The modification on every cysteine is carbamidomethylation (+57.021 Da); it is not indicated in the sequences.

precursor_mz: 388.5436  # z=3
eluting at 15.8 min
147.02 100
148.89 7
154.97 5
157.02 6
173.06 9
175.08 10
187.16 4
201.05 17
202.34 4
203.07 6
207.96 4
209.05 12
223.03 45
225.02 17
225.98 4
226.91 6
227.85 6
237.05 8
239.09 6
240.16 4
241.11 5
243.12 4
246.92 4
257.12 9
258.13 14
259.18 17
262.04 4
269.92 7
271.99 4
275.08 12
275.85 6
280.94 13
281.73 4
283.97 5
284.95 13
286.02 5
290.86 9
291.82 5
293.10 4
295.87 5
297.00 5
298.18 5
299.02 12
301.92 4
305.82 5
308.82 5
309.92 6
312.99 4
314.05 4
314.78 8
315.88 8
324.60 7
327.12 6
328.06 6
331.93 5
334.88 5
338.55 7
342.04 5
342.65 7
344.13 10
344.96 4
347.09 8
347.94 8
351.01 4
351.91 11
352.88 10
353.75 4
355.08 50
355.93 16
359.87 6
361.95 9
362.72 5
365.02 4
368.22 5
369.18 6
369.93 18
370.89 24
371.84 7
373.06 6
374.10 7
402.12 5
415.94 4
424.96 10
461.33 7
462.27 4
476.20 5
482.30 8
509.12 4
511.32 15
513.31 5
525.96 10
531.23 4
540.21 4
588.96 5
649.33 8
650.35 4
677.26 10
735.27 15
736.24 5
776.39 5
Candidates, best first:
1. LSDISHHVQK [confident]
Theoretical neutral mass: 1162.6095 Da; Explained intensity: 23%; Bond coverage: 8 of 9; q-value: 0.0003; Protein's organism: Filifactor alocis; Residues the ladder does not order: S5-H6
Marked peaks: 147.02 [y1], 275.08 [y2], 374.10 [y3], 511.32 [y4], 735.27 [y6], 424.96 [y7^2], 525.96 [y9^2], 201.05 [b2], 257.12 [y2-H2O], 173.06 [a2], 736.24 [y6 isotope]

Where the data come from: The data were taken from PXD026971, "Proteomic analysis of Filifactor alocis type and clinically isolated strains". Species sampled: Filifactor alocis. Sample conditions: material: cells; medium: fastidious anaerobe agar; time: 3 days; extract: tryptic digest (PreOmics iST). Enzyme: trypsin. Which instrument and fragmentation? Orbitrap Fusion and HCD. Low-resolution MS/MS; allow 0.5 m/z on fragment masses.